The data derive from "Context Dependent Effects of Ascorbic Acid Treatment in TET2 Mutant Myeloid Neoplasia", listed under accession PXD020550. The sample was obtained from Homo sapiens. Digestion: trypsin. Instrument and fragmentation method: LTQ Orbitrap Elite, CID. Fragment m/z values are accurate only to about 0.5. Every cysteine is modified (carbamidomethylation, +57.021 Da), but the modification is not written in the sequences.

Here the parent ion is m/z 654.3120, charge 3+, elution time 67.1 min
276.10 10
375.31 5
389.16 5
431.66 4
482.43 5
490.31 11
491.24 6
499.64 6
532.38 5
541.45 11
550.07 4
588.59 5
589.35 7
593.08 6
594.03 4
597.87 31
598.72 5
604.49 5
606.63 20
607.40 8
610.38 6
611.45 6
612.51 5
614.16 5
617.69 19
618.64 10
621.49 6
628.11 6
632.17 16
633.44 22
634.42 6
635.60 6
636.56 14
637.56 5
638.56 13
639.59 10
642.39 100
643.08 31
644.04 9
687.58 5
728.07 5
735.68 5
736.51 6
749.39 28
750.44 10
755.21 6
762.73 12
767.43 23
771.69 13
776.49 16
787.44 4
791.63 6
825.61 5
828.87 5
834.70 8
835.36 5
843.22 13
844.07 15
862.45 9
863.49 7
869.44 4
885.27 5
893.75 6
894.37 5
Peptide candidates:
#1 DLHNMQN[Deamidated]GSTLVCTLTR [60%]
#2 DLHNMQ[Deamidated]NGSTLVCTLTR [15%]
#3 DLHN[Deamidated]MQNGSTLVCTLTR [15%]
From protein: Methylcytosine dioxygenase TET2 (TET2, Q6N021) | Taxon: Homo sapiens
Interpreted peaks (top candidate):
597.87: b11-18^2+
749.39: y6
606.63: b11^2+
843.22: b15^2+
490.31: y4
541.45: b10-18^2+
750.44: y6 isotope
276.10: y2
862.45: y7
389.16: y3
482.43: y8^2+